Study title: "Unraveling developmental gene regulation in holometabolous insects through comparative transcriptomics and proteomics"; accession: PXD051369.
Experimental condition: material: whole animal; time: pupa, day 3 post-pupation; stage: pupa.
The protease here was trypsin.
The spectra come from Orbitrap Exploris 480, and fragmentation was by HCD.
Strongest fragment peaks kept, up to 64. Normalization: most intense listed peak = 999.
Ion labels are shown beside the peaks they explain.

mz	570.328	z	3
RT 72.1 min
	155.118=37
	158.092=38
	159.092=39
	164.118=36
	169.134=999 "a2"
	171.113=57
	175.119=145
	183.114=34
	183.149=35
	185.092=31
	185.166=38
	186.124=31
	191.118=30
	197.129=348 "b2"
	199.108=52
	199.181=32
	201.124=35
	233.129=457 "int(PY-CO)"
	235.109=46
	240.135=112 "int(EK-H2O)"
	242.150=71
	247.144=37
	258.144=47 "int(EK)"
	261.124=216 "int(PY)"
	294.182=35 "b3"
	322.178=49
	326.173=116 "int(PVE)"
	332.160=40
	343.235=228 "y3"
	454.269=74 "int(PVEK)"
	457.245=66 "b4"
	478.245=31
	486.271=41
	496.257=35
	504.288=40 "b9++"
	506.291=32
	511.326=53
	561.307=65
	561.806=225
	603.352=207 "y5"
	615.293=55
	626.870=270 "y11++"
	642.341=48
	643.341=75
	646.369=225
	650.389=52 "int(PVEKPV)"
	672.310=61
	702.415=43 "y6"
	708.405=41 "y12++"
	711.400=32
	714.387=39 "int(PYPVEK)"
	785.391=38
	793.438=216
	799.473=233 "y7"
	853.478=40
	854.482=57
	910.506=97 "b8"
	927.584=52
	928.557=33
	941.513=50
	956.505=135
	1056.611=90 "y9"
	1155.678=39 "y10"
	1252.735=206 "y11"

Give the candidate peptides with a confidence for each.
1. PVPYPVEKPVPYPVK (secure, 99%)

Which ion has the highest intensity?
The identity of the m/z 169.134 peak is a2: the first 2 residues (PV), charge 1+, minus CO.